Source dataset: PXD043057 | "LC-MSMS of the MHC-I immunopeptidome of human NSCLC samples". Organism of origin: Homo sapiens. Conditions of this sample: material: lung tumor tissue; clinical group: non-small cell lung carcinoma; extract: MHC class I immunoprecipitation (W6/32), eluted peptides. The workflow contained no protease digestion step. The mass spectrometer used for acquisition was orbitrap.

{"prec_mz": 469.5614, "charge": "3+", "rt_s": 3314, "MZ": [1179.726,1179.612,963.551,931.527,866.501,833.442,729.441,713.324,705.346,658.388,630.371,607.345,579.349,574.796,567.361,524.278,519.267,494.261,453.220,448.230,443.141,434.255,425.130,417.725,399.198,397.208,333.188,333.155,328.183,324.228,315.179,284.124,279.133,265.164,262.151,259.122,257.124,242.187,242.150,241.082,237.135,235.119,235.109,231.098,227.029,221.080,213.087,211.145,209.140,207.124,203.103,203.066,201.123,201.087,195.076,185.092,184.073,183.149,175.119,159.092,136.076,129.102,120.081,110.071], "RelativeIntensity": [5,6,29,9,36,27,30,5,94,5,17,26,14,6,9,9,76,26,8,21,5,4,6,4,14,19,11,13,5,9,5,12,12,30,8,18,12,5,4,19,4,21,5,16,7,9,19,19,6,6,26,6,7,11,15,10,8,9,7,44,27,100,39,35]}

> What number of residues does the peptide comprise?
Residue count: 11.

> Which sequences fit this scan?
{"EESDIKWASRW": "firm, 99%"}

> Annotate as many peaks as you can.
  159.09 W immonium
  231.10 a2
  241.08 b2-18
  315.18 internal-ASR
  443.14 b4-18
  448.23 y3
  519.27 y4
  574.80 y9^2+
  705.35 y5
  833.44 y6

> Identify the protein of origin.
Transmembrane 9 superfamily member 4 (TM9SF4, Q92544), residues 257 to 267.

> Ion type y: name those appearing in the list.
y3, y4, y5, y6 and y9.